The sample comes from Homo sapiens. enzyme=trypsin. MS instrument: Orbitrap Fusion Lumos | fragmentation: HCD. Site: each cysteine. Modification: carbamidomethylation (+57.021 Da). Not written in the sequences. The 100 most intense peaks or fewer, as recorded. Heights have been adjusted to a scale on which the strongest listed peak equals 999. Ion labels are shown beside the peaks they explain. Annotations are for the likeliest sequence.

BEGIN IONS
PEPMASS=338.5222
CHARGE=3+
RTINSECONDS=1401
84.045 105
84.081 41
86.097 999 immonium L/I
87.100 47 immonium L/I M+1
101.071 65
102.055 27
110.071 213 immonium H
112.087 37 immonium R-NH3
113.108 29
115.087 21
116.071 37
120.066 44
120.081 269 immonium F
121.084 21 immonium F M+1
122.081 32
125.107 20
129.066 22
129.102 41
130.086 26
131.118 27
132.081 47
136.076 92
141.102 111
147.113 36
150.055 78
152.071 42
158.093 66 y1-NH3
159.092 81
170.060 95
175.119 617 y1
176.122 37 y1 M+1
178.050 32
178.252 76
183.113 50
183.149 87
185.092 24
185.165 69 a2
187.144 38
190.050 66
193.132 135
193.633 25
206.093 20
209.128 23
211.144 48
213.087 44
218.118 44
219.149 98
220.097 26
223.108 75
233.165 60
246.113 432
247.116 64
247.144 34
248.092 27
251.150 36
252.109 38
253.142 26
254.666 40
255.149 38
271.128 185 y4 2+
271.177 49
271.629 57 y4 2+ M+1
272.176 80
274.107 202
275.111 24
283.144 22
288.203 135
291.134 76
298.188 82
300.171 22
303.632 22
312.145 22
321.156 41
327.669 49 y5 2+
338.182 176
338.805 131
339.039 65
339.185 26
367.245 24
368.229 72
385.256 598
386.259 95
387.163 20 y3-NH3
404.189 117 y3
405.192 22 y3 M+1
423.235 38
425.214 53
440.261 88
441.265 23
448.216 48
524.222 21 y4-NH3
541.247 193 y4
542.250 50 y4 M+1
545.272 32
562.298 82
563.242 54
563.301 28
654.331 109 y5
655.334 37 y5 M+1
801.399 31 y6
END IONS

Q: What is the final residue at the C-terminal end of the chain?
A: Arginine [R].

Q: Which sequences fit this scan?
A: IVFLHNDR
Conf.: secure, 99%
Not ruled out: n/a

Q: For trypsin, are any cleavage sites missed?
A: The peptide contains none.

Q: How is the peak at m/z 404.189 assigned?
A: The ion at m/z 404.189 is y3, corresponding to the last 3 residues (NDR), charge 1+.

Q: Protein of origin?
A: Nucleolar protein 10 (NOL10, Q9BSC4), residues 110 to 117.